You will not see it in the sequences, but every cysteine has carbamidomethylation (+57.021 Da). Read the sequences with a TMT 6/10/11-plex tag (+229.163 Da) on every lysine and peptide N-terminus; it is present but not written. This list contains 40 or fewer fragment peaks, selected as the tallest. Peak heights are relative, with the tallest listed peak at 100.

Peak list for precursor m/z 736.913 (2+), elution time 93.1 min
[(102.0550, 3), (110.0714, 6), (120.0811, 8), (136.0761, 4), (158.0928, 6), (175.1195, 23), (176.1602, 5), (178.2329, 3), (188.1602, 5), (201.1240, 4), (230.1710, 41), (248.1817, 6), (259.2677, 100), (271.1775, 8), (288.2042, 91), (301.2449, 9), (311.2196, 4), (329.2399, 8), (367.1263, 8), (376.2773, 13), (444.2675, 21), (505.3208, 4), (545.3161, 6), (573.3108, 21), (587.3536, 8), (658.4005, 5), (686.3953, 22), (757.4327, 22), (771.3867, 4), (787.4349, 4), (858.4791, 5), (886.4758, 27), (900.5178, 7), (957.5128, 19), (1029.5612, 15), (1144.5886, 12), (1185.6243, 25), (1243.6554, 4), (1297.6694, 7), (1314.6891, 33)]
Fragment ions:
175.1195	y1
288.2042	y2
587.3536	y5
787.4349	y7
900.5178	y8
1029.5612	y9
1144.5886	y10
329.2399	b1
444.2675	b2
573.3108	b3
686.3953	b4
757.4327	b5
886.4758	b6
957.5128	b7
1185.6243	b9
158.0928	y1-NH3
271.1775	y2-NH3
301.2449	a1
545.3161	a3
658.4005	a4
858.4791	a6
102.0550	E immonium
230.1710	whole tag
Possible sequences: {"VDELAEALN[Deamidated]LR": "99%"}
Mods: deamidation on N9
Elemental formula: C61[13C]4H110N15[15N]O22
Calculated monoisotopic mass: 1471.8085 Da
Explained intensity: 65%
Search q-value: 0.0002
Taxon: Bacillus subtilis
Residues the ladder does not order: L8-N9

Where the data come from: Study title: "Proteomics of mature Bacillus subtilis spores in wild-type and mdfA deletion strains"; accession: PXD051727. Derived from Bacillus subtilis PY79. The study asks how metabolic differentiation during sporulation, which depends on the mdfA (yjbA) gene, affects the proteome of mature Bacillus subtilis spores. Wild-type and mdfA deletion spores were labelled with two TMT10plex tags (129C and 130N), combined, and split into eight high-pH reversed-phase fractions. Experimental condition: strain: PY79; material: mature spores; extract: high pH reversed-phase peptide fraction; fraction: 3. Protease used: trypsin. Instrument = Orbitrap Fusion.